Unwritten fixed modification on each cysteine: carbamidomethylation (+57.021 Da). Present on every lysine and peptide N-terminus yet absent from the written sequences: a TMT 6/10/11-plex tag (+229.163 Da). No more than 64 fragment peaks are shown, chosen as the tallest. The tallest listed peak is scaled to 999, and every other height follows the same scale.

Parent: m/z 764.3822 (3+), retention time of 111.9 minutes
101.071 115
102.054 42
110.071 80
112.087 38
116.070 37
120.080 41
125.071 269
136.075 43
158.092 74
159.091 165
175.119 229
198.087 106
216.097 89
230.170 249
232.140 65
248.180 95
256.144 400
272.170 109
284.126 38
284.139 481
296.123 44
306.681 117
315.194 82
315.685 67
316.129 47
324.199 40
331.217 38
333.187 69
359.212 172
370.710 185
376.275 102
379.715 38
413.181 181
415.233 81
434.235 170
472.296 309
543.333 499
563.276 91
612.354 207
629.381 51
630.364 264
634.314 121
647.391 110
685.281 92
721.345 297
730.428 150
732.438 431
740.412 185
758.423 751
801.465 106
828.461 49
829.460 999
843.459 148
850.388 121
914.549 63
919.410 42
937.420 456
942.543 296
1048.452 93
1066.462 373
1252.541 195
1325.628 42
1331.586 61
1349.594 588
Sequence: ELASQALPWESESAETTGR [confident]
Elemental formula: C95[13C]4H156N25[15N]O36
Calculated mass: 2290.1280 Da
Precursor mass error: -1.4 ppm
Source protein: Protein scribble homolog (Scrib, Q80U72)
Organism: Mus musculus
Fragment annotation:
m/z 101.071: immonium Q
m/z 102.054: immonium E
m/z 112.087: immonium R-NH3
m/z 158.092: y1-NH3
m/z 159.091: immonium W
m/z 175.119: y1
m/z 198.087: internal SQ-H2O
m/z 216.097: internal SQ
m/z 230.170: whole tag
m/z 232.140: y2
m/z 256.144: internal PW-CO
m/z 284.139: internal PW
m/z 316.129: internal WE
m/z 331.217: a1
m/z 333.187: y3
m/z 359.212: b1
m/z 413.181: internal PWE
m/z 434.235: y4
m/z 472.296: b2
m/z 543.333: b3
m/z 563.276: y5
m/z 612.354: b4-H2O
m/z 630.364: b4
m/z 634.314: y6
m/z 721.345: y7
m/z 730.428: a5
m/z 740.412: b5-H2O
m/z 758.423: b5
m/z 801.465: a6
m/z 829.460: b6
m/z 850.388: y8
m/z 914.549: a7
m/z 919.410: y9-H2O
m/z 937.420: y9
m/z 942.543: b7
m/z 1048.452: y10-H2O
m/z 1066.462: y10
m/z 1252.541: y11
m/z 1331.586: y12-H2O
m/z 1349.594: y12

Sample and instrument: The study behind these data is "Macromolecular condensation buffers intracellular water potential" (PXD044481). This sample is of Mus musculus origin. Recorded for this sample: material: primary lung fibroblasts; tmt channels: control, hypoosmotic, hyperosmotic, low temperature, high temperature (duplicates) mixed in one run. The protease here was trypsin. The measurements used Q Exactive as the mass spectrometer and HCD for fragmentation.